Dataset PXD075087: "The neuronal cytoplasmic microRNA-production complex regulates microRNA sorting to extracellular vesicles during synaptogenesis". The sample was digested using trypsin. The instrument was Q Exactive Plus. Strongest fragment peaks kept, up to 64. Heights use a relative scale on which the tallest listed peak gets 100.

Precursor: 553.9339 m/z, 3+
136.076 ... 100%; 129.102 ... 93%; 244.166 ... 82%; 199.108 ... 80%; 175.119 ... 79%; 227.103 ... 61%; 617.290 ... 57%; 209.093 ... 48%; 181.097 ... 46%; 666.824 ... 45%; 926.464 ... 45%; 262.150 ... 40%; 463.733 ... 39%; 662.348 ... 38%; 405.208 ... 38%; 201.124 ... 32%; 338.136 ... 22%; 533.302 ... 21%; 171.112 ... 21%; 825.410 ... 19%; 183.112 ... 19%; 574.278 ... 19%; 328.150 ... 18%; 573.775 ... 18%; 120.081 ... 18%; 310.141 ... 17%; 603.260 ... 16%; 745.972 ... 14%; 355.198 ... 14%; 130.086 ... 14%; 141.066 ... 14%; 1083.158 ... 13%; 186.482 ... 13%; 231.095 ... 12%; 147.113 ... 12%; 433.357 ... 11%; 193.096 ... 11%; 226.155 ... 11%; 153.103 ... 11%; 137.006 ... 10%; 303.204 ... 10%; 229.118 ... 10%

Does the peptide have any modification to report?
No, none.

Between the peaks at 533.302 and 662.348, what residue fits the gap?
The separation is 129.046, consistent with glutamate (E) at residue mass 129.043.

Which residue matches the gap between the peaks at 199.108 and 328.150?
A gap of 129.042 fits glutamate (E), residue mass 129.043.

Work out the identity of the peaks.
136.076: immonium Y | 199.108: b2+ | 175.119: y1+ | 227.103: int(PE) | 617.290: y10++ | 209.093: int(PE-H2O) | 181.097: b2-H2O+ | 666.824: y11++ | 926.464: y7+ | 463.733: y7++ | 662.348: y5+ | 405.208: y3+ | 201.124: int(EV-CO) | 533.302: y4+ | 171.112: a2+ | 825.410: y6+ | 574.278: y9++ iso1 | 328.150: b3+ | 573.775: y9++ | 310.141: b3-H2O+ | 231.095: int(TE) | 229.118: int(EV)

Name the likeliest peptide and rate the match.
TPEVSGYTYEKTER, 99%

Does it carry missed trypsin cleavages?
Missed sites: 1, after K11.

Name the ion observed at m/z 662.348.
m/z 662.348, ion y5+, the last 5 residues (EKTER), charge 1+.

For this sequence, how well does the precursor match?
The deviation from the calculated m/z of 553.9335 is +0.7 ppm.

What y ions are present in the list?
y1, y3, y4, y5, y6, y7, y9, y10 and y11.